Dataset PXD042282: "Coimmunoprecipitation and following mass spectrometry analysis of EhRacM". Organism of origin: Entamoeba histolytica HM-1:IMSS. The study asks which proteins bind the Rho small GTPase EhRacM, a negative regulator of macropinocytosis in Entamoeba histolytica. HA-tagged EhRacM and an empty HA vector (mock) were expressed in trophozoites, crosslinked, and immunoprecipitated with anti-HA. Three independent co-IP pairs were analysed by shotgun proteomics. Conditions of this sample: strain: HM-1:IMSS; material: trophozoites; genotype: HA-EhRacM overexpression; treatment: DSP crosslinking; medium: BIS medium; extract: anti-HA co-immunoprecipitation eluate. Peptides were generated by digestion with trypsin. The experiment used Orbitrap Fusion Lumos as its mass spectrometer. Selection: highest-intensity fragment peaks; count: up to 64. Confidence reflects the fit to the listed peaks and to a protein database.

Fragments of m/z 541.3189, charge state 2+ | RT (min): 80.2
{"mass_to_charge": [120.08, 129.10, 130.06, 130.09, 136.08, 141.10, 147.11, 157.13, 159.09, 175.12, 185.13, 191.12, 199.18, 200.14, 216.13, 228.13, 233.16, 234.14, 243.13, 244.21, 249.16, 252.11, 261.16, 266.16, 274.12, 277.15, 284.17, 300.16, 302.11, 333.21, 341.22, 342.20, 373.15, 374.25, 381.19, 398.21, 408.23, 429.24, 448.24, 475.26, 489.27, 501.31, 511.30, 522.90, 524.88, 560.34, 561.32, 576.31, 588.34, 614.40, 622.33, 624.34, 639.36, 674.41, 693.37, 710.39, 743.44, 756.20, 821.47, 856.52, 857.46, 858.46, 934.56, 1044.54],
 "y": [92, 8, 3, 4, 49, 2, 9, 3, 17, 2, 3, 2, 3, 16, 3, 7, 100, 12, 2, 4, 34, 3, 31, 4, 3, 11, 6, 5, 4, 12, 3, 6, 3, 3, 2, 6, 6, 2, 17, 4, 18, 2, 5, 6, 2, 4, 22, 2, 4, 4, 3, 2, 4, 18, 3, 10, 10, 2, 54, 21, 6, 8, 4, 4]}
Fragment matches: 120.08 (immonium F), 129.10 (y1-H2O), 130.09 (y1-NH3), 147.11 (y1), 216.13 (y2-H2O), 233.16 (a2), 234.14 (y2), 261.16 (b2), 333.21 (y3), 342.20 (int(LID)), 374.25 (int(IFL)), 408.23 (b3), 448.24 (y4), 489.27 (int(FLID)), 561.32 (y5), 674.41 (y6), 821.47 (y7), 934.56 (y8)
Proposed sequence: FIFLIDVSK (0.99)
Elemental formula: C54H84N10O13
Intensity explained: 58%
Cleavages seen: 8 of 8
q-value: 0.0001
Protein's organism: Entamoeba histolytica
Likely also present: IYIADWFAQLNHK, charge 3, m/z 540.29; its peaks: 277.15 (b2), 284.17 (y2), 398.21 (y3), 511.30 (y4), 639.36 (y5), 710.39 (y6), 857.46 (y7)